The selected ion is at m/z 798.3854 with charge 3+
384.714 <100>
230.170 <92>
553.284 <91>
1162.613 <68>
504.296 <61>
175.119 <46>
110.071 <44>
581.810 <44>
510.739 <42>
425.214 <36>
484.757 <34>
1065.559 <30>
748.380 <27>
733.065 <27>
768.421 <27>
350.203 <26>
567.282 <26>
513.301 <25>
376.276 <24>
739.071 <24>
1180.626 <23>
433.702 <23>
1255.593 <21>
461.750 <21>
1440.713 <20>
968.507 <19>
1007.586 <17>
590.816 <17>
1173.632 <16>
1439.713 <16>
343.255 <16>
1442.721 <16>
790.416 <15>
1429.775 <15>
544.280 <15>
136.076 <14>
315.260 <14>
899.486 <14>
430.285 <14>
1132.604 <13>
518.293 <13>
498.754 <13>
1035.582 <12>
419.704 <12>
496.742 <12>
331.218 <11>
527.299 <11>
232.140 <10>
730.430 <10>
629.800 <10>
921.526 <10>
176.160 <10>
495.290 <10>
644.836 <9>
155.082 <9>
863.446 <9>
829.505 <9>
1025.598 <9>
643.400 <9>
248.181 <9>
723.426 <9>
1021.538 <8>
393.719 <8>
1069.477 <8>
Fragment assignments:
175.119  y(1)
899.486  y(8)
331.218  b(1)
350.203  b(4)²⁺
433.702  b(5)²⁺
510.739  b(7)²⁺
567.282  b(8)²⁺
968.507  y(9)-H3PO4
484.757  y(9)-H3PO4²⁺
1065.559  y(10)-H3PO4
1162.613  y(11)-H3PO4
581.810  y(11)-H3PO4²⁺
1429.775  y(14)-H3PO4
768.421  b(5)-H3PO4
384.714  b(5)-H3PO4²⁺
461.750  b(7)-H3PO4²⁺
1035.582  b(8)-H3PO4
518.293  b(8)-H3PO4²⁺
155.082  int(PG)
110.071  imm H
230.170  whole tag
What it could be:
1) [+229.1629]-TPRDS[+79.9663]PGIPPS[+79.9663]AGAHQLFR [very high, 99%]
Elemental formula: C96[13C]4H160N29[15N]O34P2 | Calculated mass: 2392.1293 Da | Explained intensity: 49% | Backbone bonds with an ion: 7 of 18 | Source protein: Ribosomal protein S6 kinase alpha-1 (Rps6ka1, Q63531) | Protein positions: 359-377 | Measured neutral mass: 2392.134 Da | Order not shown by the fragments: P2-D4, P6-G7, P9-S11, A12-F18

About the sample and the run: Organism: Rattus norvegicus. Experimental condition: strain: INS-1E; material: cell lysate; medium: Krebs-Ringer bicarbonate HEPES buffer; extract: TiO2 phosphopeptide-enriched; multiplexed conditions: high glucose 16.7 mM and low glucose 2.5 mM at 5, 30 and 60 min. The proteins were cleaved with trypsin. The instrument used was LTQ Orbitrap Elite.